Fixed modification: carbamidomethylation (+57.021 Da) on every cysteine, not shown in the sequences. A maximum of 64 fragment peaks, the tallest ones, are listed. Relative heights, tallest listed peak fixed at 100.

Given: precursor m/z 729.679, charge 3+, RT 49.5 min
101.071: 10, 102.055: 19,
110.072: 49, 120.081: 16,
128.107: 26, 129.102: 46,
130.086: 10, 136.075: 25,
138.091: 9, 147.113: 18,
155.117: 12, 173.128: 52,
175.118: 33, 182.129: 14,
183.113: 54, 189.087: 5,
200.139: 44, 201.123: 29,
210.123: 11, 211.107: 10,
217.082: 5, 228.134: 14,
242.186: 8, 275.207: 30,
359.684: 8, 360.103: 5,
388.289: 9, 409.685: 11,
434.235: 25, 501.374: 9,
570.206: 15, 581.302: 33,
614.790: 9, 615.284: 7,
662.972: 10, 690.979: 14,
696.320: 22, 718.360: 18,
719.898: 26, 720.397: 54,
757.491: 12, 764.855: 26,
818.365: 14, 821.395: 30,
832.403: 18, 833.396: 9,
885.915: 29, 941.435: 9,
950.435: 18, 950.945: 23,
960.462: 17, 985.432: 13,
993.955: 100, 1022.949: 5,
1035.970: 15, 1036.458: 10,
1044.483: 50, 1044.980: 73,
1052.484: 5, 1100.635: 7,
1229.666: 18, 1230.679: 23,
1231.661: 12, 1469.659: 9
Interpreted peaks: no ion series assigned
Candidate sequences: unknown
Observed mass: 2186.015 Da

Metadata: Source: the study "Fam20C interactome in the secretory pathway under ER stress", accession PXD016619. Sample: Homo sapiens. Sample details: strain: HepG2; material: cells; genotype: FLAG-tagged Fam20C overexpression; extract: anti-FLAG immunoprecipitation, in-gel digest. Proteolysis: trypsin. Run on Q Exactive, fragmented with HCD.